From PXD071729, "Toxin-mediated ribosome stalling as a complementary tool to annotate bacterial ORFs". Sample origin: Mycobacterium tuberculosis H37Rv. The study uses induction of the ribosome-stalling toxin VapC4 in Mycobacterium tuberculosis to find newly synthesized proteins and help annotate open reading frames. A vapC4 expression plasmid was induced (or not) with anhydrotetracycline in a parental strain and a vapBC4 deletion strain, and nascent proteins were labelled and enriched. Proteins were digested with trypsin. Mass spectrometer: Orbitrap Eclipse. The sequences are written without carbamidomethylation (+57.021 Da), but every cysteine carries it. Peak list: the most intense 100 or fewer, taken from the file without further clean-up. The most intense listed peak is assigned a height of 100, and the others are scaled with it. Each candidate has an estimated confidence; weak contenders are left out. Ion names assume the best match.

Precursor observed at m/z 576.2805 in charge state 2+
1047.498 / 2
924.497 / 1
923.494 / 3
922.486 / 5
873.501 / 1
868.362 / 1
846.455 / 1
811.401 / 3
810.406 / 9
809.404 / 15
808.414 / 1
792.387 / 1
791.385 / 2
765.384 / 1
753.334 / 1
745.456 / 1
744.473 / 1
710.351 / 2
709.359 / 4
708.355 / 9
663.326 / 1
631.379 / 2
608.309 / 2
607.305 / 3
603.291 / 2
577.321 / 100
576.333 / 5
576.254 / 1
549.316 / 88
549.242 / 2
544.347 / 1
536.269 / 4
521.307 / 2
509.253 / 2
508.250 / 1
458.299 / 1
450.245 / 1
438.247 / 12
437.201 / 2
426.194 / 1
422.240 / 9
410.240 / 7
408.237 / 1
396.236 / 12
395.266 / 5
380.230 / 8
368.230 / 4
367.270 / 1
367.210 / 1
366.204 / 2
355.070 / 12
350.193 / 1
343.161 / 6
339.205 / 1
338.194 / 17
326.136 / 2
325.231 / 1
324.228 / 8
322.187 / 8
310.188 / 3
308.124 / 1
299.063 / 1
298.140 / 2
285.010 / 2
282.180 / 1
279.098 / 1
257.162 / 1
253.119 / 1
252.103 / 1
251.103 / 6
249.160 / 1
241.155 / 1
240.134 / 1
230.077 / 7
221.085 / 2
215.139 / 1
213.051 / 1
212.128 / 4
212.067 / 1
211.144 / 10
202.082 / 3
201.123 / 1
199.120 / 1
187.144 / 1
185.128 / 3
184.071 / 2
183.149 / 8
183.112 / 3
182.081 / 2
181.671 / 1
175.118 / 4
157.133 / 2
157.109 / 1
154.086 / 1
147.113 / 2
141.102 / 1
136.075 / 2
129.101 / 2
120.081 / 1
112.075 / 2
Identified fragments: 157.11: y1-H2O, 175.12: y1, 202.08: a2, 212.07: b2-H2O, 213.05: b2-NH3, 230.08: b2, 326.14: b3-NH3, 343.16: b3, 426.19: b4-H2O, 437.20: y3, 536.27: y4, 607.31: y5, 608.31: y5 M+1, 708.36: y6, 709.36: y6 M+1, 791.39: y7-H2O, 792.39: y7-H2O M+1, 809.40: y7, 810.41: y7 M+1, 922.49: y8, 923.49: y8 M+1, 924.50: y8 M+2
First choice: NDLTTAVMMR, probability 99%
Mods: none
Formula: C46H82N14O16S2
Calculated mass: 1150.5475 Da
Share of listed intensity explained: 17%
Bond coverage: 7 of 9
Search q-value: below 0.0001
Protein match: Uncharacterized HTH-type transcriptional regulator Rv0472c (Rv0472c, P9WMD9)
Protein positions: 69-78
Protein's organism: Mycobacterium tuberculosis
Observed mass: 1150.546 Da
Order not shown by the fragments: N1-D2